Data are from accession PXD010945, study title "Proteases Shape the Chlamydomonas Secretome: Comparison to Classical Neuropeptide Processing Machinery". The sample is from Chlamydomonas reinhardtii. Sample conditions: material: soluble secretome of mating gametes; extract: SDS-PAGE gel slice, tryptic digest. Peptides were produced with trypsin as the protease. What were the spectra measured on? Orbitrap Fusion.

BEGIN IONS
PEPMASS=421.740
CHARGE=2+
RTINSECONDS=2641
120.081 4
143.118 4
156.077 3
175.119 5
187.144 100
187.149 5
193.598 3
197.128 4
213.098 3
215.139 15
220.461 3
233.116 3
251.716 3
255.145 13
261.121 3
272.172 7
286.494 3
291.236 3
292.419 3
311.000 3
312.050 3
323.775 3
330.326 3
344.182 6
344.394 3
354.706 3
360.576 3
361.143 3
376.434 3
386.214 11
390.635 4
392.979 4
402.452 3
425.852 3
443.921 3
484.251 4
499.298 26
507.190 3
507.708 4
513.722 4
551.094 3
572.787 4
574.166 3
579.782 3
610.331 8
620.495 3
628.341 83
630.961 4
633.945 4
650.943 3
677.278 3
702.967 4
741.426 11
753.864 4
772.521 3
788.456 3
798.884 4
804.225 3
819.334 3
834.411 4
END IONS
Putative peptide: TLEINPR
Confidence in the match: very strong, 99%
Elemental formula: C36H63N11O12
Theoretical neutral mass: 841.4658 Da
Matched intensity: 64%
Bonds covered: 6 of 6
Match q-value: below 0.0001
Protein: Heat shock protein 90B (HSP90B, A0A220IUF1)
Location: 706-712
Species: Chlamydomonas reinhardtii
Precursor neutral mass: 841.465 Da
Order taken from the database: none
Assigned peaks:
| m/z | ion |
|---|---|
| 175.119 | y1 |
| 272.172 | y2 |
| 386.214 | y3 |
| 499.298 | y4 |
| 628.341 | y5 |
| 741.426 | y6 |
| 215.139 | b2 |
| 344.182 | b3 |
| 255.145 | y2-NH3 |
| 610.331 | y5-H2O |
| 197.128 | b2-H2O |
| 187.144 | a2 |